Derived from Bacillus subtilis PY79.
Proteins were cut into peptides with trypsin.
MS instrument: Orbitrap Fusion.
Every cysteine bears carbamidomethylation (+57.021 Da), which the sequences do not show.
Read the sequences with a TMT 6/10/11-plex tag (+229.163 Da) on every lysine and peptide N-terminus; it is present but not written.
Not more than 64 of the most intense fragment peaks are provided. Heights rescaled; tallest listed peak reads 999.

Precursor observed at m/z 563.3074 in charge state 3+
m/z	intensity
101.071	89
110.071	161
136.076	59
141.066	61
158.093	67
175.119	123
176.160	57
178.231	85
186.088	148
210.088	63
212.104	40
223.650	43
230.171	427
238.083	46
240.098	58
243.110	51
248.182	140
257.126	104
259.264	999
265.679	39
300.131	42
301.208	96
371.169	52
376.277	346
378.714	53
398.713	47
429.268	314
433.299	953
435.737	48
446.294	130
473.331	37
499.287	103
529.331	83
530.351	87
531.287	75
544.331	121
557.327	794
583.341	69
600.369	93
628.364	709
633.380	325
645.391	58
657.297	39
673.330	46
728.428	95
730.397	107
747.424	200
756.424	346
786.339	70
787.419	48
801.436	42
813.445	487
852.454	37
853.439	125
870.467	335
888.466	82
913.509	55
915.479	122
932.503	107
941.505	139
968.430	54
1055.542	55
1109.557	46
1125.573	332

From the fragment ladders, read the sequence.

With a charge of 3+, the precursor at m/z 563.3074 amounts to 1686.900 Da as a neutral molecule.

Take water plus a proton (19.018) as the start and read the y series from the C-terminus:
y1 376.277: +357.259 = K(+229.16)
y2 433.299: +57.022 = G
y4 633.380: +200.081 = possibly A + E
y5 747.424: +114.044 = N
y 932.503: +185.079 = possibly A + N, or G + Q
Step from the last y ion to MH+: 755.40 = a stretch of undetermined residues

b series, read from the N-terminus, starting from a proton (1.007):
b1 301.208: +300.201 = A with the terminal +229.16
b2 429.268: +128.060 = Q
b3 557.327: +128.059 = Q
b4 628.364: +71.037 = A
b5 756.424: +128.060 = Q
b6 813.445: +57.021 = G
b7 870.467: +57.022 = G
b8 941.505: +71.038 = A
b9 1055.542: +114.037 = N

Result: AQQAQGGAN(200.081 Da)GK, incomplete where a mass is shown.

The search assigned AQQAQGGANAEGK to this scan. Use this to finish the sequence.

AE accounts for the 200.081 gap (calc. 200.080).
Whole peptide: calculated 1686.905 Da, measured 1686.900.

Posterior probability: 99%
What each peak is: 101.071 -> imm Q, 158.093 -> internal QG-CO, 186.088 -> internal QG, 230.171 -> whole tag, 243.110 -> internal QGG, 257.126 -> internal QQ, 300.131 -> internal GGAN, 301.208 -> b1, 376.277 -> y1, 429.268 -> b2, 433.299 -> y2, 529.331 -> a3, 544.331 -> y3-H2O, 557.327 -> b3, 600.369 -> a4, 628.364 -> b4, 633.380 -> y4, 728.428 -> a5, 730.397 -> y5-NH3, 747.424 -> y5, 756.424 -> b5, 801.436 -> y6-NH3, 813.445 -> b6, 852.454 -> b7-H2O, 853.439 -> b7-NH3, 870.467 -> b7, 913.509 -> a8, 915.479 -> y8-NH3, 932.503 -> y8, 941.505 -> b8, 1055.542 -> b9, 1109.557 -> b10-NH3